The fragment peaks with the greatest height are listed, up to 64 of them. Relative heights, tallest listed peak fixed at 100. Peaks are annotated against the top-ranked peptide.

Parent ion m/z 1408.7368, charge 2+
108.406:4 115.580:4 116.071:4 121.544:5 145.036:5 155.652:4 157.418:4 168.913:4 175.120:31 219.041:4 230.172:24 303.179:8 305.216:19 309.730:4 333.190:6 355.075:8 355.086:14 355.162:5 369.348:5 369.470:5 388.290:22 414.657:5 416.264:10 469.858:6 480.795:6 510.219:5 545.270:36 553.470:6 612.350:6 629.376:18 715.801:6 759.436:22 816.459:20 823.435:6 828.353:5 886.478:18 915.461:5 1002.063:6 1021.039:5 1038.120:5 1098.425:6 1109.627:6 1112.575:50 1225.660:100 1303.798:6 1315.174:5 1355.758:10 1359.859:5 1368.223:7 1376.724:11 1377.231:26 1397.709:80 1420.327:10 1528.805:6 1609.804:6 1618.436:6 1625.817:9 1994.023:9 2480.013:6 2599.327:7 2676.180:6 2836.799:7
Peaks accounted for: y(1) 175.120; y(2) 303.179; whole tag 305.216; internal PEQ 355.162; y(3) 416.264; y(5)-NH3 612.350; y(5) 629.376; b(4)-CH4SO 759.436; b(5)-CH4SO 816.459; b(4) 823.435; y(7) 886.478; y(9) 1112.575; y(10) 1225.660; b(10)-CH4SO 1355.758; p-CH4SO^2 1376.724; p-CH4SO^2 iso1 1377.231; y(12) 1397.709; y(14) 1625.817; y(18) 1994.023
Possible identities:
  [Acetyl]-SM[Oxidation]NK[TMTpro]GPTLLDGDLPEQENVLQR (prob. 0.90)
PTMs: acetylation on the N-terminus, oxidation on M2 and a TMTpro tag on K4
Elemental formula: C113[13C]7H199N31[15N]2O42S
Intensity explained: 60%
Bonds covered: 10 of 21
Source protein: Perilipin-1 (Plin1, Q8CGN5)
Organism: Mus musculus
Measured neutral mass: 2815.459 Da
Order not shown by the fragments: S1-K4, G5-L8, L9-D10, G11-D12, P14-E15, Q16-E17, N18-V19

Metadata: The material is from Mus musculus. The study examines how protein solubility (the insoluble proteome) changes in mouse white adipose tissue with aging. Soluble and insoluble tissue fractions were labeled with 18-plex TMT, pooled into one mix, and analyzed as a series of basic pH reverse phase fractions. Sample conditions: run type: fraction series; material: white adipose tissue; fraction: basic pH reverse phase fraction 26. Enzymatic digestion was performed using trypsin. Run on Q Exactive HF, fragmented with HCD.